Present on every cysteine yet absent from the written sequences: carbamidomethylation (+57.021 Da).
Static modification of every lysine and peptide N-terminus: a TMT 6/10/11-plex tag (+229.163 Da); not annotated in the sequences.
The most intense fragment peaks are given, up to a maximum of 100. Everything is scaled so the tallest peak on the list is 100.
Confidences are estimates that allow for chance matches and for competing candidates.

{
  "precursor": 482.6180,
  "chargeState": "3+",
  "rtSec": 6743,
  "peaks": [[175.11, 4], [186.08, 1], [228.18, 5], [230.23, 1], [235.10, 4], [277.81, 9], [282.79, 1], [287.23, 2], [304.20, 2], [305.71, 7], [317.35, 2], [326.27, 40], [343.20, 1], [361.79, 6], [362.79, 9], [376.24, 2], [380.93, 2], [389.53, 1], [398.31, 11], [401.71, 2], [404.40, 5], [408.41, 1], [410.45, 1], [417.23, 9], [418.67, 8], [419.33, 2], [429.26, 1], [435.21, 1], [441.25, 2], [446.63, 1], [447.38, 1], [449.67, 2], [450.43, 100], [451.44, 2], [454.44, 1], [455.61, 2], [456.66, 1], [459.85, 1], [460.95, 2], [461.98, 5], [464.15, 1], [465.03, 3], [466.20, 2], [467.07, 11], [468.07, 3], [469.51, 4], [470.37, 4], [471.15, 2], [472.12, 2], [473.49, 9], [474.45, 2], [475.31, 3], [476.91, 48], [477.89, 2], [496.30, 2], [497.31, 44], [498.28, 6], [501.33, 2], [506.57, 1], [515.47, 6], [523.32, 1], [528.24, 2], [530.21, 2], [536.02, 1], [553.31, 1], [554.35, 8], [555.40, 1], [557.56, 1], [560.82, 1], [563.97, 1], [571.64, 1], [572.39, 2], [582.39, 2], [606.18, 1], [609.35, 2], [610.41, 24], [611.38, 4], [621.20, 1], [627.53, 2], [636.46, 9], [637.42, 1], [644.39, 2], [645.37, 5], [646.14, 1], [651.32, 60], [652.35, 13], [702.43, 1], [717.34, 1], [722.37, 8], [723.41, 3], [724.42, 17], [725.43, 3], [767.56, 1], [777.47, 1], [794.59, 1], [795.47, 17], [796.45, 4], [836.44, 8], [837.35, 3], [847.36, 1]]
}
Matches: {"GPLINAPHLER": 0.99}
Precursor mass error: -2.2 ppm | Intensity explained: 61% | Bonds covered: 8 of 10 | Measured neutral mass: 1444.832 Da | Order not fixed by the main ion series: G1-L3
Ion assignments:
175.11,y1
304.20,y2
417.23,y3
554.35,y4
277.81,y4 2+
651.32,y5
326.27,y5 2+
722.37,y6
361.79,y6 2+
836.44,y7
418.67,y7 2+
475.31,y8 2+
497.31,b3
610.41,b4
724.42,b5
362.79,b5 2+
795.47,b6
398.31,b6 2+
515.47,b8 2+
636.46,b10 2+
476.91,prec-H2O 3+
498.28,b3 isotope
555.40,y4 isotope
611.38,b4 isotope
652.35,y5 isotope
723.41,y6 isotope
725.43,b5 isotope
796.45,b6 isotope
837.35,y7 isotope

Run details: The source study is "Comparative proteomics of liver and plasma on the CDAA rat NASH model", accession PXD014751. The analysed material came from Rattus norvegicus. Experimental condition: strain: Han Wistar (RjHan:WI); time: 12 weeks on diet; diet: CDAA and CSAA animals mixed in one TMT plex. Protein digestion was performed with trypsin. The peptide ions were fragmented by CID; the mass spectrometer was Orbitrap Fusion Lumos. Low-resolution MS/MS; allow 0.5 m/z on fragment masses.